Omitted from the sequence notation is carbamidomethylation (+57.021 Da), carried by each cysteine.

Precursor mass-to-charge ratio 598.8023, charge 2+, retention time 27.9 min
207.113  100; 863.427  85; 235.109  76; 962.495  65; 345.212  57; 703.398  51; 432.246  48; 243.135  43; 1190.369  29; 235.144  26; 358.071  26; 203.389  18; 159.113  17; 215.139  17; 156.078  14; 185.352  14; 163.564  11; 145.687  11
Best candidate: AYVCSAISPTK
P(correct): 0.99
Formula: C52H85N13O17S
Theoretical neutral mass: 1195.5907 Da
Mass error: -0.6 ppm
Explained intensity: 68%
Measured neutral mass: 1195.590 Da
Interpreted peaks: 207.113 [a(2)], 235.109 [b(2)], 345.212 [y(3)], 432.246 [y(4)], 703.398 [y(7)], 863.427 [y(8)], 962.495 [y(9)]

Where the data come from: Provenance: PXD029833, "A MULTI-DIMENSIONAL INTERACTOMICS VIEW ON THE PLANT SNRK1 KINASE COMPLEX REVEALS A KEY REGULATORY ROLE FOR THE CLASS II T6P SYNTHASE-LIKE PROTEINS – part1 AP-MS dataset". Species sampled: Arabidopsis thaliana. The enzyme used for digestion was trypsin.